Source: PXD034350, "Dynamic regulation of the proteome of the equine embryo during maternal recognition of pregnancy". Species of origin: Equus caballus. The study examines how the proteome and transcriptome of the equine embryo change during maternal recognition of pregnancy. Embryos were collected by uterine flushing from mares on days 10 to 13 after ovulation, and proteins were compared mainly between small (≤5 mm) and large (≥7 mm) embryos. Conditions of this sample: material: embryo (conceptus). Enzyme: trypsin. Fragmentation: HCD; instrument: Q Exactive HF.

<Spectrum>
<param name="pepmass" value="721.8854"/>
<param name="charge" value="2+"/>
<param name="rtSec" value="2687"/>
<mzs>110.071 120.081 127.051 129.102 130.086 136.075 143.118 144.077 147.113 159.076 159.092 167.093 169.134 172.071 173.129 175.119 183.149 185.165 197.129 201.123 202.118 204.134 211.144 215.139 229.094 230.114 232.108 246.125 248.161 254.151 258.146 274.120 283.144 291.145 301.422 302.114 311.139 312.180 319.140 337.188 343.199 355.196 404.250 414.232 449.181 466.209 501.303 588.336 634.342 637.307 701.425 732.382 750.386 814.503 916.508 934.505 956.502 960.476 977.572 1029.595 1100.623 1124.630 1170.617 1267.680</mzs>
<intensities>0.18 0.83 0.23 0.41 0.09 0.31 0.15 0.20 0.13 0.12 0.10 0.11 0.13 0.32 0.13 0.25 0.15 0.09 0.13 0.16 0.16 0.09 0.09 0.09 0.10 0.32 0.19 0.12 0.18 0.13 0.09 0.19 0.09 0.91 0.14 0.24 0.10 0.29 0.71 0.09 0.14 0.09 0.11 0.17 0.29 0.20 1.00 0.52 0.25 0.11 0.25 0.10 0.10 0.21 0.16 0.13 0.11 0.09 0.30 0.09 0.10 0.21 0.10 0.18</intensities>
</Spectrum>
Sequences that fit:
1) [+57.0215]-NFFYIISPGVTK	0.80
Measured neutral mass: 1441.756 Da
Labelled peaks:
* 120.081 = imm. F
* 129.102 = y1-H2O+
* 130.086 = y1-NH3+
* 136.075 = imm. Y
* 144.077 = a1+
* 147.113 = y1+
* 172.071 = b1+
* 173.129 = int. IS-CO
* 201.123 = int. IS
* 248.161 = y2+
* 254.151 = int. PGV
* 258.146 = int. GVT
* 283.144 = int. FY-CO
* 291.145 = a2+
* 302.114 = b2-NH3+
* 311.139 = int. FY
* 319.140 = b2+
* 355.196 = int. ISPG
* 404.250 = y4+
* 449.181 = b3-NH3+
* 466.209 = b3+
* 501.303 = y5+
* 588.336 = y6+
* 701.425 = y7+
* 814.503 = y8+
* 977.572 = y9+
* 1124.630 = y10+